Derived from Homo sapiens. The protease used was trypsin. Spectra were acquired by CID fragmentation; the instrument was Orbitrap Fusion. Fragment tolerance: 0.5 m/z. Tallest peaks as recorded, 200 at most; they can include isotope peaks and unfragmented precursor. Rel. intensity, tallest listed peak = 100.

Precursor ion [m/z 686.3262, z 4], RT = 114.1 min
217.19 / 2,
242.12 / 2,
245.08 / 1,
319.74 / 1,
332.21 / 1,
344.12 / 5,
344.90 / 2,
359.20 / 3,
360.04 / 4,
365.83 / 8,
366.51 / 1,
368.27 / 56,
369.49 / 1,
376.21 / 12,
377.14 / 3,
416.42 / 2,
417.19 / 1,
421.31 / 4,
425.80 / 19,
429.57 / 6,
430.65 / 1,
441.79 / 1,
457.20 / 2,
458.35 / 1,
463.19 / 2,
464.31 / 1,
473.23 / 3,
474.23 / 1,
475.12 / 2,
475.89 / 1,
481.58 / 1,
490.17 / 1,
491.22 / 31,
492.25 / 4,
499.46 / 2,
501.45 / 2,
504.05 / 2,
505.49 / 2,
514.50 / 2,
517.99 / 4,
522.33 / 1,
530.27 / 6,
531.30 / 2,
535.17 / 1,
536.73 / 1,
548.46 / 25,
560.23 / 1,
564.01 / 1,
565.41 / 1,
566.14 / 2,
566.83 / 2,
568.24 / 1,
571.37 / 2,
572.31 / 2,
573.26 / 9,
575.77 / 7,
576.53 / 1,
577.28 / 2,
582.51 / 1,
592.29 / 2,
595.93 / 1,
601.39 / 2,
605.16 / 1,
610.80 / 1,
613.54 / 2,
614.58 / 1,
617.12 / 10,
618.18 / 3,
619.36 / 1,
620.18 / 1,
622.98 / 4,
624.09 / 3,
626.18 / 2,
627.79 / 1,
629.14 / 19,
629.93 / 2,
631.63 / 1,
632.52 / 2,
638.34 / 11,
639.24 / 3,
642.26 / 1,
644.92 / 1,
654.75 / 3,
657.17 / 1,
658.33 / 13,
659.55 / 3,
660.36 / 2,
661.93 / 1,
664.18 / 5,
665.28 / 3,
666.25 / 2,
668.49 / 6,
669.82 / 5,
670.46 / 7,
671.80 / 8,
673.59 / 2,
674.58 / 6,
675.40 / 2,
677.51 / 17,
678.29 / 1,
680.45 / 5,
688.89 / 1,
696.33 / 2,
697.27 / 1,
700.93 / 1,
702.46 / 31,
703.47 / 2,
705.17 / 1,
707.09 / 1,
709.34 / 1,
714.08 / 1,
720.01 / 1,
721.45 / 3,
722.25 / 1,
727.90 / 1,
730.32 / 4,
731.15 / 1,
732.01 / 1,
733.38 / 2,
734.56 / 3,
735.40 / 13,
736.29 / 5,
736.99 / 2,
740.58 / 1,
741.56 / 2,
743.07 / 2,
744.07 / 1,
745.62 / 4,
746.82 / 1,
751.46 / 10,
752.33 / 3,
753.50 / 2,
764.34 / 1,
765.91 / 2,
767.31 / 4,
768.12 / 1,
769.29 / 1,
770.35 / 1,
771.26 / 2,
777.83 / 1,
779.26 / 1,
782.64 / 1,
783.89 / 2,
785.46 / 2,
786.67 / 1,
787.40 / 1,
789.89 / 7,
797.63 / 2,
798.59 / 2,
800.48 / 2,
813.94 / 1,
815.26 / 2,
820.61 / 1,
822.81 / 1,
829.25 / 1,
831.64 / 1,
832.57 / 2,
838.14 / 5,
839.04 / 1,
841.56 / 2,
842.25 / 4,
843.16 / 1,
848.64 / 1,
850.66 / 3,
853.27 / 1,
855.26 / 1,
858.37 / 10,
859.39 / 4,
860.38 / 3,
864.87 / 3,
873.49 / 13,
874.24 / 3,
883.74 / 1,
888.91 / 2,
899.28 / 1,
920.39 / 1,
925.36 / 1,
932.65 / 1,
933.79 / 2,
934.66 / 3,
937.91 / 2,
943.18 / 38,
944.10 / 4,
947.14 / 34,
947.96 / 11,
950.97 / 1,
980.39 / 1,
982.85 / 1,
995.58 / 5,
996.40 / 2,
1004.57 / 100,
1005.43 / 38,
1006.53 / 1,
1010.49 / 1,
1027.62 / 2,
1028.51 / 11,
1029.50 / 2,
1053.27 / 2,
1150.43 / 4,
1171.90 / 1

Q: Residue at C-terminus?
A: Lysine, K.

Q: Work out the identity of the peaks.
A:
376.21 → y1
491.22 → y2
638.34 → y3
735.40 → y4
368.27 → y4++
425.80 → y5++
943.18 → y14++
617.12 → b5
730.32 → b6
858.37 → b7
572.31 → b10++
873.49 → b15++
947.14 → b16++
1004.57 → b17++
702.46 → b18+++
751.46 → b19+++
473.23 → y2-H2O
377.14 → y1 isotope
474.23 → y2-H2O isotope
492.25 → y2 isotope
618.18 → b5 isotope
639.24 → y3 isotope
731.15 → b6 isotope
736.29 → y4 isotope
859.39 → b7 isotope

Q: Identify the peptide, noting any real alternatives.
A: HC(cam)GYVLQPSTMRDEAFDPFDK(tmt) - 0.99

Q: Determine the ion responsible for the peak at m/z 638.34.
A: m/z 638.34 represents y3, namely the last 3 residues (FDK), charge 1+.

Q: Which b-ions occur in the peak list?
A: b5, b6, b7, b10, b15, b16, b17, b18 and b19.

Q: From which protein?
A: 1-phosphatidylinositol 4,5-bisphosphate phosphodiesterase gamma-1 (PLCG1, P19174), residues 1059 to 1079.